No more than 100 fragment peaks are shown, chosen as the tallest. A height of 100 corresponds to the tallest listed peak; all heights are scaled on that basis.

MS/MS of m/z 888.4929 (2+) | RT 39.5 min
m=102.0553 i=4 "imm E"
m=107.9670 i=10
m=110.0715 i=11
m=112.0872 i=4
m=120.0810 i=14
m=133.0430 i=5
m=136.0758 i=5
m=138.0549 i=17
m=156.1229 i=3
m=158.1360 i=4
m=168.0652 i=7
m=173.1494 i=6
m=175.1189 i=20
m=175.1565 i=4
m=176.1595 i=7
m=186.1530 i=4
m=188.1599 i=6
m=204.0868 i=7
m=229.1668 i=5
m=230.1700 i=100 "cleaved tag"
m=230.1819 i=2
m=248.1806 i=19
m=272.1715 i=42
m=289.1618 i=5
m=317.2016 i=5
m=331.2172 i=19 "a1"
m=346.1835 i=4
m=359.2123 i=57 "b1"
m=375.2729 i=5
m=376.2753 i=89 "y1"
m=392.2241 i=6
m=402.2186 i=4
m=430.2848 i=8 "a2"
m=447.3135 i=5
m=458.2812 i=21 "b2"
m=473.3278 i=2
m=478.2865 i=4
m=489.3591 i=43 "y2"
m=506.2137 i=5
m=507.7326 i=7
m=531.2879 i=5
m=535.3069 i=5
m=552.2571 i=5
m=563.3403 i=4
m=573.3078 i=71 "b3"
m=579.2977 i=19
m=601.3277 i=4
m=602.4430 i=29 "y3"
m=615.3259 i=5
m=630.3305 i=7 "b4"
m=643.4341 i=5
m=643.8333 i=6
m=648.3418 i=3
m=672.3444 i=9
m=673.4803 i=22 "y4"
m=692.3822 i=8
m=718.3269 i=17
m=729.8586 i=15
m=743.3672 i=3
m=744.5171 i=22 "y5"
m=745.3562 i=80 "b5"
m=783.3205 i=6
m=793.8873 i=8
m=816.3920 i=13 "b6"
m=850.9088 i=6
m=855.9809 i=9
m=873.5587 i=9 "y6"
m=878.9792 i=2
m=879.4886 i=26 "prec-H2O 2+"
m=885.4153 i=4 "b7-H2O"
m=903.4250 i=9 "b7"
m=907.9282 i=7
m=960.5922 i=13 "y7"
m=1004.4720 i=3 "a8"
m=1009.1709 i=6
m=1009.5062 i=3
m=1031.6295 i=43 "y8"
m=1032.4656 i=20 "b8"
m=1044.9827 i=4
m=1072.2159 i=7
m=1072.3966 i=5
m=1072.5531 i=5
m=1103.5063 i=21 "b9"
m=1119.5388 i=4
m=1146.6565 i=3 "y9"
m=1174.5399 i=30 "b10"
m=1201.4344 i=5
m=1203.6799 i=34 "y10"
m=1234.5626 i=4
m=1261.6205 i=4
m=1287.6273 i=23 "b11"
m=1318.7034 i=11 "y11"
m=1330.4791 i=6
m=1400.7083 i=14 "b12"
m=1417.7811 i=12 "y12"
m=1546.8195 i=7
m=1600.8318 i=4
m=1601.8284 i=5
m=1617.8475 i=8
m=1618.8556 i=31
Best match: [+229.1629]-EVN[+0.9840]GDASEAALLK[+229.1629]
Confidence: very high
Next best: none in contention
Formula: C71[13C]8H132N16[15N]2O27
Monoisotopic mass: 1774.9718 Da
Mass error: -0.3 ppm
Residues the ladder does not order: none

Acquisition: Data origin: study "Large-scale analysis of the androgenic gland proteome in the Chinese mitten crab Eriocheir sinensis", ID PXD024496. The sample was taken from Eriocheir sinensis. Conditions of this sample: material: androgenic gland. Digestion protease: trypsin. Instrument: Q Exactive HF; fragmentation: HCD.